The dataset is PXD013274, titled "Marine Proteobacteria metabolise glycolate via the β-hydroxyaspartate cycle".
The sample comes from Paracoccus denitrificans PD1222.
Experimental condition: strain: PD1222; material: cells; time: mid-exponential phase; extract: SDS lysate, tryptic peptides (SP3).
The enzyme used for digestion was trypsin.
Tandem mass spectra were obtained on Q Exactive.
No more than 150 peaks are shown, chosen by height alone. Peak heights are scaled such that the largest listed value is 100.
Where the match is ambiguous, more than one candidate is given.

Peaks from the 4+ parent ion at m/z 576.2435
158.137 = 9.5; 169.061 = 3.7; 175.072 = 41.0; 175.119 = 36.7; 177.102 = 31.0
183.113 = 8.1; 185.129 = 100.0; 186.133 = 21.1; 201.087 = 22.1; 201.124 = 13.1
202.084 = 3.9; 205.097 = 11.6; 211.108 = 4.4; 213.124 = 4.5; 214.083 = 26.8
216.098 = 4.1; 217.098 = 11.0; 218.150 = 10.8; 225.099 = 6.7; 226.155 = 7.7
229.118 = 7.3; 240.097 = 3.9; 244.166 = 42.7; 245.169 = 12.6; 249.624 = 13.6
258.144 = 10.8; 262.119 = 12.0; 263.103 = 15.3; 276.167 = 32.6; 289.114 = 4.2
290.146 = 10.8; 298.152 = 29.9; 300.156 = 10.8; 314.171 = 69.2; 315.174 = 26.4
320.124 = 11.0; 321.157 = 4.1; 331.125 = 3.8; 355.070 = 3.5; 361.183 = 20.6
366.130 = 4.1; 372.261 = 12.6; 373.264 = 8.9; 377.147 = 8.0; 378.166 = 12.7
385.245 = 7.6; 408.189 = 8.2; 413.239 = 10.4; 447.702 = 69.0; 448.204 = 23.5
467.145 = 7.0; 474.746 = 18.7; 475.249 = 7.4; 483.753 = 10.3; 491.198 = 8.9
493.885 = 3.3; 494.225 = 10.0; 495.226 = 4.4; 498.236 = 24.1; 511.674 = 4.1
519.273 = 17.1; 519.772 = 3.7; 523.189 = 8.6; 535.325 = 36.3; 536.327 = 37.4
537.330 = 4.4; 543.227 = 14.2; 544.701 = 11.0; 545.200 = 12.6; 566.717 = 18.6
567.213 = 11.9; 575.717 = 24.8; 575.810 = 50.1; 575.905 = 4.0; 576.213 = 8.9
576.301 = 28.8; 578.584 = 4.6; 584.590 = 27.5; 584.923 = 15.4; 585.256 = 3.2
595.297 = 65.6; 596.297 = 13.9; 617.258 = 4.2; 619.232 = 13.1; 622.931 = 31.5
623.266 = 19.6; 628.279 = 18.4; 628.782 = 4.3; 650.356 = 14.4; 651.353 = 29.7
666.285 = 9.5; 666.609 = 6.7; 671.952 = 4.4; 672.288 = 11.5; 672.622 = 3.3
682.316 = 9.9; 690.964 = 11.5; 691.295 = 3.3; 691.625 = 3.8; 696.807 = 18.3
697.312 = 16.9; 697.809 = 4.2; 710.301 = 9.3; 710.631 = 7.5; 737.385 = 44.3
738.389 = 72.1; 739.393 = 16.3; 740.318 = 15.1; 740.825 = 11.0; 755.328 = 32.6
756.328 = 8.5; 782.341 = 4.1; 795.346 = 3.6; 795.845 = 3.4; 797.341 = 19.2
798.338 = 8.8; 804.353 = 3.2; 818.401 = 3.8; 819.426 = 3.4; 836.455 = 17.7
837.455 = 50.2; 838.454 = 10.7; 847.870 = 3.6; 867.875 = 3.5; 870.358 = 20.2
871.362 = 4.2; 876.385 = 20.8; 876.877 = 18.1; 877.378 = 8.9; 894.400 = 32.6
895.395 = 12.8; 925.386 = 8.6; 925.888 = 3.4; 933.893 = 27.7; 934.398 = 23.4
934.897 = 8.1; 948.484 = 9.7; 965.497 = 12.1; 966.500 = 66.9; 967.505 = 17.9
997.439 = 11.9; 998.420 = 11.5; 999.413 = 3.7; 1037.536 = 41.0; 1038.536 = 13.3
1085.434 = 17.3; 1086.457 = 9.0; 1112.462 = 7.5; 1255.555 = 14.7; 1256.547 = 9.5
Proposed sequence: SSGGFDGSQSHGLSQDC(cam)PHADR (confidence 0.99)
Molecular formula: C91H136N32O37S; Calculated monoisotopic mass: 2300.9465 Da; Mass error: -0.7 ppm; Bonds covered: 19 of 21; Taxon: Paracoccus denitrificans; Order taken from the database: G12-L13
Annotated peaks: y5 = 595.297 | b2 = 175.072 | y1 = 175.119 | y6 = 755.328 | y17³⁺ = 622.931 | y5²⁺ = 298.152 | y17²⁺ = 933.893 | y16³⁺ = 584.590 | b3-H2O = 214.083 | y4 = 498.236 | y17²⁺ 13C = 934.398 | y16²⁺ = 876.385 | y3 = 361.183 | y7 = 870.358 | y17³⁺ 13C = 623.266 | y11²⁺ = 628.279 | y12²⁺ = 696.807 | y9 = 1085.434 | y12²⁺ 13C = 697.312 | y16³⁺ 13C = 584.923 | y13²⁺ = 740.318 | y11 = 1255.555 | y9²⁺ = 543.227 | y5 13C = 596.297 | y4²⁺ = 249.624 | y6²⁺ = 378.166 | internal GGF = 262.119 | y19³⁺ = 690.964 | y8 = 998.420 | internal GFD = 320.124 | y13²⁺ 13C = 740.825 | y2 = 290.146 | internal GLS = 258.144 | y8-NH3²⁺ = 491.198 | y17-NH3²⁺ = 925.386 | y6 13C = 756.328 | y17²⁺ 13C2 = 934.897 | internal GGFD = 377.147 | y18³⁺ = 671.952 | y11²⁺ 13C = 628.782 | y12²⁺ 13C2 = 697.809 | y7 13C = 871.362 | b4 = 289.114 | internal SGG = 202.084 | y19³⁺ 13C2 = 691.625 | internal SQD = 331.125 | y15²⁺ = 847.870 | y14-H2O²⁺ = 795.346 | y16-NH3²⁺ = 867.875 | y14-H2O²⁺ 13C = 795.845 | y17-NH3²⁺ 13C = 925.888 | y13³⁺ = 493.885 | y19³⁺ 13C = 691.295 | y16³⁺ 13C2 = 585.256 | y14²⁺ = 804.353